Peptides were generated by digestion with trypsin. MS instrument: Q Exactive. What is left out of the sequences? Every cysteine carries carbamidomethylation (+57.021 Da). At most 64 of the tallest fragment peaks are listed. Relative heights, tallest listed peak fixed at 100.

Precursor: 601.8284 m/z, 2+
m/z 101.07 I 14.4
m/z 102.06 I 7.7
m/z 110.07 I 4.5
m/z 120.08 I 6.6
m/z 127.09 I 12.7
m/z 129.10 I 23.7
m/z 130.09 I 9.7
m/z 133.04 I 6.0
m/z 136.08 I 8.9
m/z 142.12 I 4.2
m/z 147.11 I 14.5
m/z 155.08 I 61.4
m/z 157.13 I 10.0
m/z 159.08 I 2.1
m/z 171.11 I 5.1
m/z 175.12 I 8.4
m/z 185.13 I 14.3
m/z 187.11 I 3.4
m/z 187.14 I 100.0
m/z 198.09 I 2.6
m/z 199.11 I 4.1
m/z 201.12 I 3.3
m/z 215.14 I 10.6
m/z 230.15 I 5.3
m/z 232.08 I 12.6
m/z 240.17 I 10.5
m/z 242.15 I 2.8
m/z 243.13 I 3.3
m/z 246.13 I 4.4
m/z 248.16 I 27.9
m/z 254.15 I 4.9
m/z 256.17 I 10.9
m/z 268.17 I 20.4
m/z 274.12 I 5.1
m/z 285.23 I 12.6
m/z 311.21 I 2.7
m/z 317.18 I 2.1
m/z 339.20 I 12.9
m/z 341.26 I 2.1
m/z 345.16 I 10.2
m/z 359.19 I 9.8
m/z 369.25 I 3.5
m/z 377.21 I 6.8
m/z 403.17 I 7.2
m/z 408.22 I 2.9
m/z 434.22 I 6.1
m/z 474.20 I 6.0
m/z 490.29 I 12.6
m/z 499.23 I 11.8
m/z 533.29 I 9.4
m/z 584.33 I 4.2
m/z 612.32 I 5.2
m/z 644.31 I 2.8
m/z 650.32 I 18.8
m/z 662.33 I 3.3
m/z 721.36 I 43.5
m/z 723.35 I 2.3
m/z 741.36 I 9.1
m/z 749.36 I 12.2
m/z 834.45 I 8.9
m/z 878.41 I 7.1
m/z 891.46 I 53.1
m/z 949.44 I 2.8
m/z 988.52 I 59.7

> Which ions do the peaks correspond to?
147.11 (y1 +K), 248.16 (y2 +T), 377.21 (y3 +E), 490.29 (y4 +L), 650.32 (y5 +C), 721.36 (y6 +A), 834.45 (y7 +I), 891.46 (y8 +G), 988.52 (y9 +P), 215.14 (b2 +TL), 129.10 (y1-H2O), 130.09 (y1-NH3), 230.15 (y2-H2O), 359.19 (y3-H2O), 187.14 (a2), 127.09 (int. PG-CO), 155.08 (int. PG), 157.13 (int. IA-CO), 171.11 (int. GI), 185.13 (int. IA), 232.08 (int. AC), 242.15 (int. GIA), 243.13 (int. LE), 246.13 (int. CL-CO), 268.17 (int. LPG), 274.12 (int. CL), 339.20 (int. PGIA), 345.16 (int. IAC), 403.17 (int. CLE), 474.20 (int. ACLE), 499.23 (int. PGIAC), 612.32 (int. PGIACL), 102.06 (immonium E), 133.04 (immonium C(cam))

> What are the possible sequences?
1) TLPGIACLETK, 0.99